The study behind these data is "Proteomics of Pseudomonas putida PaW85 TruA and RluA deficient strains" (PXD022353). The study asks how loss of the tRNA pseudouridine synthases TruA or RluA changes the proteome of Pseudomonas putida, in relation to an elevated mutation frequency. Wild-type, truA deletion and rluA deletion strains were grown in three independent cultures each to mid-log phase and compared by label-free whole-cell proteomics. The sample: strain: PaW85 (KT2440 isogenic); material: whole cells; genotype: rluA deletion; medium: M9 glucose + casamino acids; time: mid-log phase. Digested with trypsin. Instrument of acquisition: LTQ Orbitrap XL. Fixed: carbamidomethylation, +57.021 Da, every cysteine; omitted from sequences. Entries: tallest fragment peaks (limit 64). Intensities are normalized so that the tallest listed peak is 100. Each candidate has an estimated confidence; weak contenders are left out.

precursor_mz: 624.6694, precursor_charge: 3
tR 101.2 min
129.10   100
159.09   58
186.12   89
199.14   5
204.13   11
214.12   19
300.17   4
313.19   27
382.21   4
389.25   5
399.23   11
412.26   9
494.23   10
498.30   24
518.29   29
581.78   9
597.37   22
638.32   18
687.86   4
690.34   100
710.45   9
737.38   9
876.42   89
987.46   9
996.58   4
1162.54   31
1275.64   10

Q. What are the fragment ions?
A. 204.13 y2; 389.25 y4; 518.29 y5; 690.34 y7; 876.42 y8; 1162.54 y11; 581.78 y11^2; 1275.64 y12; 638.32 y12^2; 687.86 y13^2; 737.38 y14^2; 186.12 b2; 300.17 b3; 399.23 b4; 498.30 b5; 597.37 b6; 710.45 b7; 996.58 b10; 129.10 y1-H2O; 987.46 y9-NH3; 382.21 b4-NH3; 199.14 int VV; 214.12 int NV; 313.19 int NVV; 412.26 int NVVV; 159.09 imm. W

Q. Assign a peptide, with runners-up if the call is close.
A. GKNVVVLGTQWGDEGKGK (secure)

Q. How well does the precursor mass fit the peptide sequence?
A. Theoretical m/z = 624.6706, thus error = -2.0 ppm.

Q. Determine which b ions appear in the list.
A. b2, b3, b4, b5, b6, b7 and b10.

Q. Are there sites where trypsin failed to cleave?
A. The missed-cleavage count is 2, with no cut after K2 and K16.